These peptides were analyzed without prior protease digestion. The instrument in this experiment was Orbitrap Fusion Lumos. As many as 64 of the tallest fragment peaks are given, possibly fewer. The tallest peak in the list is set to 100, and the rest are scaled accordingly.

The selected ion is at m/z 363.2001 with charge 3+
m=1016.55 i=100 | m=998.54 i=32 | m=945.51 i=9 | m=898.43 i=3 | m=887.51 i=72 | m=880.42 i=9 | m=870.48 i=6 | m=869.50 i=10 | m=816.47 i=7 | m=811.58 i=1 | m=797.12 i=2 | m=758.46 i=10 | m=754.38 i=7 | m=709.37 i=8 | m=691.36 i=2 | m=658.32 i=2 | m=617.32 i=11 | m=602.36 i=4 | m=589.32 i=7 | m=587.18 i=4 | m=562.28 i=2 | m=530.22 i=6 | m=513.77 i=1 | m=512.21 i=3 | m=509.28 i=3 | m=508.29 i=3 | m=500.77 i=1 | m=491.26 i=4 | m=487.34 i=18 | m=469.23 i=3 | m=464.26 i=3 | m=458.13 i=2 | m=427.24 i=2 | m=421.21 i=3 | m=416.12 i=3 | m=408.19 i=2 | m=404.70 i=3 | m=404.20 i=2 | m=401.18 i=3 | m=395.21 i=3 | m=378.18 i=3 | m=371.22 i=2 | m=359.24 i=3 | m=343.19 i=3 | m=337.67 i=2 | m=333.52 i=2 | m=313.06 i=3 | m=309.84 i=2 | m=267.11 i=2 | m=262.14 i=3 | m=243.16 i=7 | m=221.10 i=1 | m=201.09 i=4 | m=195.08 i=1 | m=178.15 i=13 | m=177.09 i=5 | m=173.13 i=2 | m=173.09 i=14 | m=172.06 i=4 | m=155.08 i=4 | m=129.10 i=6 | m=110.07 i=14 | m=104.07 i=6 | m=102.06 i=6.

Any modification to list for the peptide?
No, nothing to report.

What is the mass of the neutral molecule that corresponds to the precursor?
The neutral mass is 1086.578 Da, from (m/z − 1.00728) × 3.

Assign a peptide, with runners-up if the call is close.
AEERDKRLA
Confidence in the match: firm, 99%
Alternatives: nothing close

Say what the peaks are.
m/z 359.24: y3
m/z 487.34: y4
m/z 602.36: y5
m/z 758.46: y6
m/z 887.51: y7
m/z 1016.55: y8
m/z 201.09: b2
m/z 998.54: b8
m/z 371.22: y6-NH3++
m/z 869.50: y7-H2O
m/z 870.48: y7-NH3
m/z 491.26: b8-NH3++
m/z 173.09: a2
m/z 401.18: ERD internal
m/z 530.22: EERD internal
m/z 102.06: immonium E

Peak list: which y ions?
y3, y4, y5, y6, y7 and y8.

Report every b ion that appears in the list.
b2 and b8.